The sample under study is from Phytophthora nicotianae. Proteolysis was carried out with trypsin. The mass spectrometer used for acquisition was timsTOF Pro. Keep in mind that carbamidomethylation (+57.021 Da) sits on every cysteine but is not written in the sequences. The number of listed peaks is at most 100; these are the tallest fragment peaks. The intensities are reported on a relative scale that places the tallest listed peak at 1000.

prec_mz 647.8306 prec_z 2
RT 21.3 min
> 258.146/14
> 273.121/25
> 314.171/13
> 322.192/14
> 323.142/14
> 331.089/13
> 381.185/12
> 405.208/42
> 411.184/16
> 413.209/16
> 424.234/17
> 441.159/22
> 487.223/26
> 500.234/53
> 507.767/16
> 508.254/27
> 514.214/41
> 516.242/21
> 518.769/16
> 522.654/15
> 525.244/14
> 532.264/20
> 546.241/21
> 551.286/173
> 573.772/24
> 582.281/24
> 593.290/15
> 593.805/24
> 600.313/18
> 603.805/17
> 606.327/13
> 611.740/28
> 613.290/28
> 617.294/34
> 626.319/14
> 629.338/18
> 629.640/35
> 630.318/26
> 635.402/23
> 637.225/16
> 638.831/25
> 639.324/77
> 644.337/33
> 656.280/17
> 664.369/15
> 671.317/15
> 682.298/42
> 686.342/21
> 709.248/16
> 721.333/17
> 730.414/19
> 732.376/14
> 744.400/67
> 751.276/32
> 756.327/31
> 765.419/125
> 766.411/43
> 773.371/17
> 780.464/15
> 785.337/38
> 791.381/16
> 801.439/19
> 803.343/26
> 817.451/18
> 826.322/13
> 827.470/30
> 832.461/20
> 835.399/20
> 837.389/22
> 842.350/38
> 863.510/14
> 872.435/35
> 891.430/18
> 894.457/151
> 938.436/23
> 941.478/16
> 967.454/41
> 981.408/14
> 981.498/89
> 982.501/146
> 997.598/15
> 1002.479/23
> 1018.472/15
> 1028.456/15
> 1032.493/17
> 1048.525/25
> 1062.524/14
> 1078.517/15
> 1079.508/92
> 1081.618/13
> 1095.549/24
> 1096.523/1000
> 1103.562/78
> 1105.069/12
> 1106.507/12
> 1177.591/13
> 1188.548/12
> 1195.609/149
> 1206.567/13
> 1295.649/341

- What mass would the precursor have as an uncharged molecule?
  Taking the proton mass 1.00728 off the m/z and then multiplying by 2 gives 1293.647 Da.

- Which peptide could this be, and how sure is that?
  {"VVDSETIQEFK": 0.99}

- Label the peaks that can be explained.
  b3 (314.171); y3-H2O (405.208); y4 (551.286); b6-H2O (613.290); p-H2O++ (638.831); p-NH3++ (639.324); y5 (664.369); y6 (765.419); b8 (872.435); y7 (894.457); y8 (981.498); y9-H2O (1078.517); y9-NH3 (1079.508); y9 (1096.523); y10-H2O (1177.591); y10 (1195.609)